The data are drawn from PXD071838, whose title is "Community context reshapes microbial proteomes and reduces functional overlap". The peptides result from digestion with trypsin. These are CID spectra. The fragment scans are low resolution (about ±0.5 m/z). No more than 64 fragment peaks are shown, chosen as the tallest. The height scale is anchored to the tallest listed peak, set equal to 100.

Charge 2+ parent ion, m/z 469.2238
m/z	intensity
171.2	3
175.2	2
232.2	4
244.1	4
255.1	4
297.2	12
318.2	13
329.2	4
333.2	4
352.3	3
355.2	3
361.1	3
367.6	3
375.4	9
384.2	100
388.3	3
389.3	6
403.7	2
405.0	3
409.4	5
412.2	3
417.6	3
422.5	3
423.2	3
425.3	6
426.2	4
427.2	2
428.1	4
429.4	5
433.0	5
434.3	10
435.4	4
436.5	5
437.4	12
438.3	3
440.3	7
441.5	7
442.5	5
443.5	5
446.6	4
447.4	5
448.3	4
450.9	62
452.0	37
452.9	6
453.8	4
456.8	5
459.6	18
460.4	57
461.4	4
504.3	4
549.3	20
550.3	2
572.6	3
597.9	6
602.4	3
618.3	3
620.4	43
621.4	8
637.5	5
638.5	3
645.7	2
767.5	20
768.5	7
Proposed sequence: GLM(+15.99)ADTTGR
Reliability: confident, 99%
Modifications: oxidation on M3
Theoretical neutral mass: 936.4335 Da
Mass error: -0.5 ppm
Share of listed intensity explained: 52%
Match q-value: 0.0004
Precursor neutral mass: 936.433 Da
Labelled peaks: 175.2 (y1); 232.2 (y2); 333.2 (y3); 434.3 (y4); 549.3 (y5); 620.4 (y6); 767.5 (y7); 384.2 (y7^2); 171.2 (b2); 318.2 (b3); 389.3 (b4); 504.3 (b5); 602.4 (y6-H2O); 375.4 (y7-H2O^2); 460.4 (prec-H2O^2); 435.4 (y4 iso1); 550.3 (y5 iso1); 621.4 (y6 iso1); 768.5 (y7 iso1)